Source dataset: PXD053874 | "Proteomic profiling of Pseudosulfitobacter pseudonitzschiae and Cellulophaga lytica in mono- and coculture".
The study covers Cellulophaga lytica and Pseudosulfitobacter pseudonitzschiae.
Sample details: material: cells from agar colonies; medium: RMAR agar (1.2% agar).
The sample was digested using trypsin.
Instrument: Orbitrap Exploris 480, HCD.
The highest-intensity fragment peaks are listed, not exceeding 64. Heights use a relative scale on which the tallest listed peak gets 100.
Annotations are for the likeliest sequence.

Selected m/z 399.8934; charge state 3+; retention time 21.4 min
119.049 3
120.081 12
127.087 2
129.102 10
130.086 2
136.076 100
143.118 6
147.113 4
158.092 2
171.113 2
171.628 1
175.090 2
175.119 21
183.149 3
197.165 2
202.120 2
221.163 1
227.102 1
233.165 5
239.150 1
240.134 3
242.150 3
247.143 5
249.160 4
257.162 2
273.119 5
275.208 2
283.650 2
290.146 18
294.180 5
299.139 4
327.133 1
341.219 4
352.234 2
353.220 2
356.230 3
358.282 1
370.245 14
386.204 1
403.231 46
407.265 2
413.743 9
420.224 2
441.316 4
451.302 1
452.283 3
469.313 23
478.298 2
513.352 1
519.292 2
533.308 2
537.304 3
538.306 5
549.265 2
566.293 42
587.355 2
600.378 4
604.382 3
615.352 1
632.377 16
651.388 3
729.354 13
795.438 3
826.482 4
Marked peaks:
175.119,y(1) +R
290.146,y(2) +D
403.231,y(3) +I
202.120,y(3)^2
566.293,y(4) +Y
283.650,y(4)^2
729.354,y(5) +Y
257.162,b(2) +KQ
370.245,b(3) +I
469.313,b(4) +V
632.377,b(5) +Y
795.438,b(6) +Y
158.092,y(1)-NH3
273.119,y(2)-NH3
386.204,y(3)-NH3
549.265,y(4)-NH3
239.150,b(2)-H2O
240.134,b(2)-NH3
120.081,b(2)-H2O^2
352.234,b(3)-H2O
353.220,b(3)-NH3
451.302,b(4)-H2O
452.283,b(4)-NH3
615.352,b(5)-NH3
441.316,a(4)
604.382,a(5)
242.150,internal-QI
299.139,internal-YY-CO
327.133,internal-YY
341.219,internal-QIV
136.076,imm Y
Sequence: KQIVYYIDR
Confidence in the match: 99%
Bond coverage: 7 of 8; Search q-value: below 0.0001; Observed mass: 1196.658 Da